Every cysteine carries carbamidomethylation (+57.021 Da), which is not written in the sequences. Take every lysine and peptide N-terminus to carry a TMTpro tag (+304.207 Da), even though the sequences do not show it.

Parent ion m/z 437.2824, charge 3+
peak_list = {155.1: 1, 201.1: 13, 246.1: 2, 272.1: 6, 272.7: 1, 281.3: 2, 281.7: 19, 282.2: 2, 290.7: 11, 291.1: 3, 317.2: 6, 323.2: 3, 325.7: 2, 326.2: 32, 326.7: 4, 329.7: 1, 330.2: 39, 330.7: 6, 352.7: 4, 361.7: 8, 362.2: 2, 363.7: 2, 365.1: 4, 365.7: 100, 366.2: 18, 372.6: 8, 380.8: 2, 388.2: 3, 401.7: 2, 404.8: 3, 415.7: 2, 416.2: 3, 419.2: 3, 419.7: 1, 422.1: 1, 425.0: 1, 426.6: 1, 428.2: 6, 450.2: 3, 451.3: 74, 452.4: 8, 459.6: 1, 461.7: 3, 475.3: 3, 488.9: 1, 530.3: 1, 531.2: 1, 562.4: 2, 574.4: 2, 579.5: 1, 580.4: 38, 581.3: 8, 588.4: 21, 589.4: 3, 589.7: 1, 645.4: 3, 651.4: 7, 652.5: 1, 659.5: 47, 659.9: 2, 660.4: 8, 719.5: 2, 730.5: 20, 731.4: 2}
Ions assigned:
y2 2+ 290.7
y3 2+ 326.2
b4 2+ 330.2
y4 2+ 361.7
b1 362.2
b5 2+ 365.7
y1 451.3
y1 13C 452.4
b2 475.3
y2-H2O 562.4
y2 580.4
y2 13C 581.3
b3 588.4
b3 13C 589.4
y3 651.4
y3 13C 652.5
b4 659.5
b5 730.5
b5 13C 731.4
Matches: {"GLLAAEK": "99%"}
PTMs: only the fixed ones
Mass error: -0.7 ppm
Explained intensity: 72%
Protein match: Transmembrane protein (KY5_2183, A0A291Q645)
Residues: 146-152
Residues whose order the peaks leave open: none

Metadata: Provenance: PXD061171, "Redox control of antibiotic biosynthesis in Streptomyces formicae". Species sampled: Streptomyces formicae. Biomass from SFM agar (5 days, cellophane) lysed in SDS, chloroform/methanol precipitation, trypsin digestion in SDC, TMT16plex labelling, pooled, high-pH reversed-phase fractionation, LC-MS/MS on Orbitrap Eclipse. The sample: material: whole-cell biomass; medium: SFM agar; time: 5 days growth. The protein sample was treated with trypsin for digestion. Fragmentation was carried out by CID, with Orbitrap Eclipse as the instrument. Expect fragment mass errors of up to 0.5 m/z.